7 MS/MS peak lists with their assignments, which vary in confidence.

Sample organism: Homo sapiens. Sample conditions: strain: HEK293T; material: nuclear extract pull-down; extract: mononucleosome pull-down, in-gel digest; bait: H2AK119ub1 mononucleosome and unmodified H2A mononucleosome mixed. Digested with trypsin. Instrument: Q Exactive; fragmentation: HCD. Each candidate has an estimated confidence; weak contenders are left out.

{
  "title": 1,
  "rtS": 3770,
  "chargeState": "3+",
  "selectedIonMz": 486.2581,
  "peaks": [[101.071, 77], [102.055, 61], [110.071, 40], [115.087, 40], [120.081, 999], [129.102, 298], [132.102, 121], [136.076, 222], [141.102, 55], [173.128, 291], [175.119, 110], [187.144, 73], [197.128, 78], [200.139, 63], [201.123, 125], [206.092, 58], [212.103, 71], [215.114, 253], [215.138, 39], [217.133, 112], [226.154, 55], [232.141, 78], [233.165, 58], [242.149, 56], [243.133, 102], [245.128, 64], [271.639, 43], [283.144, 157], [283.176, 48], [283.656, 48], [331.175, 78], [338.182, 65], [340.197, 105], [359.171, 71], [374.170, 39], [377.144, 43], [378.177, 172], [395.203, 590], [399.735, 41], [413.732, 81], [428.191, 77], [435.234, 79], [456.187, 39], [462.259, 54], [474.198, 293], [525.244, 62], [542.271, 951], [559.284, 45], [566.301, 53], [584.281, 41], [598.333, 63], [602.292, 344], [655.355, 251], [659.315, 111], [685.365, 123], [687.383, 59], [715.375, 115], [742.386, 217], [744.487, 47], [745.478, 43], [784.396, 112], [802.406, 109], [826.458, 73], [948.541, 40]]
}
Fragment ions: nothing assigned
Possible identities: not identified
Precursor neutral mass: 1455.752 Da

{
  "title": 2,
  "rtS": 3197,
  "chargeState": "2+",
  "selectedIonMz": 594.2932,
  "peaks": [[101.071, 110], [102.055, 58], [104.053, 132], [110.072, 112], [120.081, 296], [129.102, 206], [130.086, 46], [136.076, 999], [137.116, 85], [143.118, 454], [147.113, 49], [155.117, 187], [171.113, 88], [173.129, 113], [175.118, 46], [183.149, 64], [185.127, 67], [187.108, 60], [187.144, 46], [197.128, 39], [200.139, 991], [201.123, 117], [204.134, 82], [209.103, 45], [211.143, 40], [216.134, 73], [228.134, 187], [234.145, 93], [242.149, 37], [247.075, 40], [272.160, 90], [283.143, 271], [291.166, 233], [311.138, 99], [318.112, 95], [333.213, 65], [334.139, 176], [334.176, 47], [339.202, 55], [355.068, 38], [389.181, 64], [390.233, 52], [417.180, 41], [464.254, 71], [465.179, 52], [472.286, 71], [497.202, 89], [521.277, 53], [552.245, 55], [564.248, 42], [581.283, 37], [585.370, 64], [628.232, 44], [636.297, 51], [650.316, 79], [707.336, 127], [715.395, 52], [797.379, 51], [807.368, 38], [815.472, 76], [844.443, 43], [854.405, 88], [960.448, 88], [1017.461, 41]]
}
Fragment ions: 147.113 -> y1 +K, 234.145 -> y2 +S, 333.213 -> y3 +V, 464.254 -> y4 +M, 636.297 -> y5 +D(cam), 707.336 -> y6 +A, 854.405 -> y7 +F, 1017.461 -> y8 +Y, 171.113 -> b2 +GI, 334.176 -> b3 +Y, 129.102 -> y1-H2O, 130.086 -> y1-NH3, 216.134 -> y2-H2O, 143.118 -> a2, 104.053 -> imm. M, 120.081 -> imm. F, 136.076 -> imm. Y
Possible identities:
1) GIYFAD(cam)MVSK (0.60)
2) GIYFADM(cam)VSK (0.10)
These differ only in where the modification sits.
Precursor neutral mass: 1186.572 Da

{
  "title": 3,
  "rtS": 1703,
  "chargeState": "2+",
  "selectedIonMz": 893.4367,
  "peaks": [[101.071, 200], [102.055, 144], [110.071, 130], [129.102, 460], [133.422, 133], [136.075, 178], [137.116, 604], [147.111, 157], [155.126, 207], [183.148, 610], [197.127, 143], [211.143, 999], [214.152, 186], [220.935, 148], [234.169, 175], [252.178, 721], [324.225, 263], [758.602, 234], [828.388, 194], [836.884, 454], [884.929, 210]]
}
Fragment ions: 155.126 -> y1 +K(+8), 252.178 -> y2 +P, 836.884 -> y13²⁺, 211.143 -> b2 +IP, 324.225 -> b3 +I, 137.116 -> y1-H2O, 234.169 -> y2-H2O, 183.148 -> a2, 110.071 -> imm. H
Possible identities:
1) IPIIC(cam)MC(cam)NDR(+10)NHPK(+8) (0.80)
Precursor neutral mass: 1784.859 Da

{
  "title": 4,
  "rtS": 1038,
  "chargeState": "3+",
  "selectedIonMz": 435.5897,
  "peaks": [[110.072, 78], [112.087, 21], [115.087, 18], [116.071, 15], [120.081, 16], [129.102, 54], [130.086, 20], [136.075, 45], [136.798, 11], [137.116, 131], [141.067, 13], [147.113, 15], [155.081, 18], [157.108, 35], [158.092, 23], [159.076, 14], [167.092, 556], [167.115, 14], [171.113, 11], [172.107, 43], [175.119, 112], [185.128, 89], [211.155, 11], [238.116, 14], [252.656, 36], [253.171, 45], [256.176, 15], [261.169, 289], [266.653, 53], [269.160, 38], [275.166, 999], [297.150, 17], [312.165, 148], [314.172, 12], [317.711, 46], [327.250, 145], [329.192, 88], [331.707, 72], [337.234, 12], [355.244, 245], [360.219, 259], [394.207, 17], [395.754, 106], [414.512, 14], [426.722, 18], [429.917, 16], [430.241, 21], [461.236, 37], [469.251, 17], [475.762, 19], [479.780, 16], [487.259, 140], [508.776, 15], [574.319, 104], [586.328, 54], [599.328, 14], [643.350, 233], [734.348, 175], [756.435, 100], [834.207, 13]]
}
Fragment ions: 175.119 -> y1 +R, 329.192 -> y3 +PG, 430.241 -> y4 +T, 487.259 -> y5 +G, 586.328 -> y6 +V, 643.350 -> y7 +G, 756.435 -> y8 +L, 475.762 -> y9²⁺ +H(cam), 256.176 -> b2 +RV, 355.244 -> b3 +V, 275.166 -> b4²⁺ +H(cam), 331.707 -> b5²⁺ +L, 360.219 -> b6²⁺ +G, 157.108 -> y1-H2O, 158.092 -> y1-NH3, 312.165 -> y3-NH3, 469.251 -> y5-H2O, 120.081 -> b2-NH3²⁺, 337.234 -> b3-H2O, 266.653 -> b4-NH3²⁺, 479.780 -> b9-H2O²⁺, 327.250 -> a3, 429.917 -> prec-NH3³⁺, 141.067 -> internal-GT-H2O, 155.081 -> internal-PG, 159.076 -> internal-GT, 171.113 -> internal-LG, 110.072 -> imm. H, 112.087 -> imm. R-NH3
Possible identities:
1) RVVH(cam)LGVGTPGR (0.90)
Monoisotopic mass: 1303.7473 Da; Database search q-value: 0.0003; Precursor neutral mass: 1303.747 Da; Stretches of unproven order: R1-V2, P10-G11

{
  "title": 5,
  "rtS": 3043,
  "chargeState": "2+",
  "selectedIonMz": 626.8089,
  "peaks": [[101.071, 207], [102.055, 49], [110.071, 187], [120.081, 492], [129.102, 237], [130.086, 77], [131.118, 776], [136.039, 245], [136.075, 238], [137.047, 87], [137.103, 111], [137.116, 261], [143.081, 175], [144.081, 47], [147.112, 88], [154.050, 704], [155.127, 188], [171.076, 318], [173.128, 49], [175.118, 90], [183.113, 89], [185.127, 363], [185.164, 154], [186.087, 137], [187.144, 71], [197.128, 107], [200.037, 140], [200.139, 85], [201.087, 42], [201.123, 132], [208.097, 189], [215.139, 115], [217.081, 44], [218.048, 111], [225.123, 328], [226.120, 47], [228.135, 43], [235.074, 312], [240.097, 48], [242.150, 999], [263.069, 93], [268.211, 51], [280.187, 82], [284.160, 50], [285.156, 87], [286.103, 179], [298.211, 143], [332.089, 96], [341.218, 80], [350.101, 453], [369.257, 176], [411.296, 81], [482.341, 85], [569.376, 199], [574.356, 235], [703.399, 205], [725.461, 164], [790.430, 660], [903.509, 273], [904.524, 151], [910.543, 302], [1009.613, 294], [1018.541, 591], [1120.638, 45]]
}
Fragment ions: 185.127 -> y1 +R(+10), 298.211 -> y2 +I, 411.296 -> y3 +I, 574.356 -> y4 +Y, 703.399 -> y5 +E, 790.430 -> y6 +S, 903.509 -> y7 +L, 1018.541 -> y8 +D, 235.074 -> b2 +SM(ox), 350.101 -> b3 +D, 171.076 -> b2-CH4SO, 286.103 -> b3-CH4SO, 332.089 -> b3-H2O, 102.055 -> imm. E, 136.075 -> imm. Y
Possible identities:
1) SM(ox)DLSEYIIR(+10) (0.99)
Monoisotopic mass: 1251.6045 Da; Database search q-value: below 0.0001; Precursor neutral mass: 1251.603 Da; Stretches of unproven order: S1-M2

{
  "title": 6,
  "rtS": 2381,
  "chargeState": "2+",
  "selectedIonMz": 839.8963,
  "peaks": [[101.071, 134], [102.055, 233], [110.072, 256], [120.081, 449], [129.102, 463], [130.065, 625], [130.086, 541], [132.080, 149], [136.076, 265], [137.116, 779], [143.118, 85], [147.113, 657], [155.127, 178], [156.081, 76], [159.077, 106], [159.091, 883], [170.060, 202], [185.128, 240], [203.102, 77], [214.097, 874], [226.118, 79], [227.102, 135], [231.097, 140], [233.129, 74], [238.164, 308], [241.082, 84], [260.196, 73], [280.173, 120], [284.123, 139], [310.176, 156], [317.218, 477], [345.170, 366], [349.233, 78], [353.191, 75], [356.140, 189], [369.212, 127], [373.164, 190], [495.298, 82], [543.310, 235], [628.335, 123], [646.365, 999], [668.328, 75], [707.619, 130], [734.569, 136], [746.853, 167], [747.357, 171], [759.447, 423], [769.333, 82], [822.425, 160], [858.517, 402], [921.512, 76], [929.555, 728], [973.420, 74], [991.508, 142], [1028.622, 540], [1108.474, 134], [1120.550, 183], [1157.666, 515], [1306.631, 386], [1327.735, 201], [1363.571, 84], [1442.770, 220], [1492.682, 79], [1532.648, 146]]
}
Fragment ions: 147.113 -> y1 +K, 260.196 -> y2 +I, 317.218 -> y3 +G, 543.310 -> y5 +PE, 991.508 -> y8 +ERY, 1120.550 -> y9 +E, 1306.631 -> y10 +E(cam), 1492.682 -> y11 +W, 746.853 -> y11²⁺, 373.164 -> b2 +WW, 973.420 -> b6, 129.102 -> y1-H2O, 130.086 -> y1-NH3, 345.170 -> a2, 284.123 -> internal-PEG, 102.055 -> imm. E, 136.076 -> imm. Y, 159.091 -> imm. W, 747.357 -> y11²⁺ isotope
Possible identities:
1) WWE(cam)EERYPEGIK (0.70)
Precursor neutral mass: 1677.778 Da

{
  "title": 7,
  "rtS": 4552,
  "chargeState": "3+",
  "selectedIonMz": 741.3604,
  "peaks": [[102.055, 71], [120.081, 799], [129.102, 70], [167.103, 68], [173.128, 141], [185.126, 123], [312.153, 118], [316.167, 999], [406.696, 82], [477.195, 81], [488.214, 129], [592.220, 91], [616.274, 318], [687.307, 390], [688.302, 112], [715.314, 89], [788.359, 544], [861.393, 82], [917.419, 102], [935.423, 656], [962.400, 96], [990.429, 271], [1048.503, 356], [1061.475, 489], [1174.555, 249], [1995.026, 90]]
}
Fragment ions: 185.126 -> y1 +R(+10), 316.167 -> y2 +M, 488.214 -> y4 +GD, 616.274 -> y5 +Q, 687.307 -> y6 +A, 788.359 -> y7 +T, 935.423 -> y8 +F, 1048.503 -> y9 +I, 861.393 -> b8, 990.429 -> b9 +E, 1061.475 -> b10 +A, 1174.555 -> b11 +I, 917.419 -> y8-H2O, 477.195 -> internal-PYTD, 592.220 -> internal-PYTDD, 102.055 -> imm. E, 120.081 -> imm. F
Possible identities:
1) VPYTDDGLEAIIFTAQGDMR(+10) (0.99)
Monoisotopic mass: 2221.0601 Da; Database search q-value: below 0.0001; Precursor neutral mass: 2221.059 Da; Stretches of unproven order: V1-L8, G17-D18